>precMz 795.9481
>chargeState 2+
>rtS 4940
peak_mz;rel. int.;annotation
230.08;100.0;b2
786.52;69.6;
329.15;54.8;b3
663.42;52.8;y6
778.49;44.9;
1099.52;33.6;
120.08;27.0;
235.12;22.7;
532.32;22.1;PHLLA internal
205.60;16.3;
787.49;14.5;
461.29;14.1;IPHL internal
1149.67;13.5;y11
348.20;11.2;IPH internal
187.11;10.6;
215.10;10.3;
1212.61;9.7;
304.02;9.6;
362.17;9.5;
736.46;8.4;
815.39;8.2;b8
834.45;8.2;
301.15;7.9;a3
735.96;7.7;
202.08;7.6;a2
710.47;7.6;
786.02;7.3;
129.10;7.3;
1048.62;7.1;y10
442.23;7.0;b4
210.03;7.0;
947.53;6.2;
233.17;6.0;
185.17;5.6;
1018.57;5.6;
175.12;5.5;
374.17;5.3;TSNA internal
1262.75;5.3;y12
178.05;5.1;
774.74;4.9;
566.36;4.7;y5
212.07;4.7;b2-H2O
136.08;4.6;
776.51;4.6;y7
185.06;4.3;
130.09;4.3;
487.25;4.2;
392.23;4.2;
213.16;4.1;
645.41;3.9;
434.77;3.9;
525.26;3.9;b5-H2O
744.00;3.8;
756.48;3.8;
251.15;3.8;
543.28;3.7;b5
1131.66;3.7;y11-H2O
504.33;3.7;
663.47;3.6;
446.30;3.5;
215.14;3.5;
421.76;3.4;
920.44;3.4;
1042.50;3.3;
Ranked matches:
- DNVITSNAIPHLLAL (confidence 99%)
Modifications: none
Formula: C71H119N19O22
Theoretical neutral mass: 1589.8777 Da
Cleavages seen: 7 of 14
Precursor neutral mass: 1589.882 Da
Termini: one end was not made by the enzyme
Residues whose order the peaks leave open: D1-N2, S6-A8, H11-L15

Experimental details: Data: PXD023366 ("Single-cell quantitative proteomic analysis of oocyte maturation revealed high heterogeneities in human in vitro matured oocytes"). Source species: Homo sapiens. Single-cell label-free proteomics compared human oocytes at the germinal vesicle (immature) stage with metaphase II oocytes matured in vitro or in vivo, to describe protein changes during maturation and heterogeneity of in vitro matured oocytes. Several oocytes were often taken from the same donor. Sample details: material: oocyte (single cell); time: metaphase II; treatment: in vivo maturation. The proteins had been digested by trypsin. These are HCD spectra acquired on Q Exactive HF.